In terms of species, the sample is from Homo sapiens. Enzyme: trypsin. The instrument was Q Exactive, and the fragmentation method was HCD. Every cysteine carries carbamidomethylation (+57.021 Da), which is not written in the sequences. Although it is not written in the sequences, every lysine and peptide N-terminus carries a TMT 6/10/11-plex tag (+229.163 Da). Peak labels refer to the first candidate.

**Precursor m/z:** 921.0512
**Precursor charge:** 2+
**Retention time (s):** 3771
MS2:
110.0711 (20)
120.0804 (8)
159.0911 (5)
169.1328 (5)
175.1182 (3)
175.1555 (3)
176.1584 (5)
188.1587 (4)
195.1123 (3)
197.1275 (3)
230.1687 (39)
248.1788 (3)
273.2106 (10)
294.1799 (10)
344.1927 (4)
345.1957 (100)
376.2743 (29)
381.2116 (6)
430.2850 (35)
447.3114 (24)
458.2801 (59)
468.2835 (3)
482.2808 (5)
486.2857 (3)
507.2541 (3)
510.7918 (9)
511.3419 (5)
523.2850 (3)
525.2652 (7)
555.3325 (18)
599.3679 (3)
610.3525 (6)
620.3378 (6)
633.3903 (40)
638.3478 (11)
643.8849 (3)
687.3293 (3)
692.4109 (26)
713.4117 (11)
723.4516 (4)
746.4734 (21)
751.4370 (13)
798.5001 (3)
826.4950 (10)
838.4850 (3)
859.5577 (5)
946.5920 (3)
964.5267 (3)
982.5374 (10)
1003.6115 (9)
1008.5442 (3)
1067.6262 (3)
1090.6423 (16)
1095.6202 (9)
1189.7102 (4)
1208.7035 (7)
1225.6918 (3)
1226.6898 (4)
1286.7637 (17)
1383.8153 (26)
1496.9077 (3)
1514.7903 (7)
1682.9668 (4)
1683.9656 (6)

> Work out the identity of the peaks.
imm W 159.0911, internal PV-CO 169.1328, internal PP 195.1123, internal PV 197.1275, tag ion 230.1687, internal PPV 294.1799, b1 345.1957, y1 376.2743, internal PPVS 381.2116, a2 430.2850, y2 447.3114, b2 458.2801, internal PPVSGS 525.2652, b3 555.3325, y3 633.3903, y10(2+) 643.8849, y11(2+) 692.4109, y4 746.4734, b6 838.4850, y5 859.5577, y6 946.5920, b8-H2O 964.5267, b8 982.5374, y7 1003.6115, a9 1067.6262, y8 1090.6423, b9 1095.6202, y9 1189.7102, b10 1208.7035, y10 1286.7637, y11 1383.8153, y12 1496.9077

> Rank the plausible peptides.
DLPPVSGSIIWAK, 0.99

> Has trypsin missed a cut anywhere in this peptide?
The peptide contains none.

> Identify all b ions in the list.
b1, b2, b3, b6, b8, b9 and b10.

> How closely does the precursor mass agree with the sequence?
With a calculated m/z of 921.0505, the error comes to +0.8 ppm.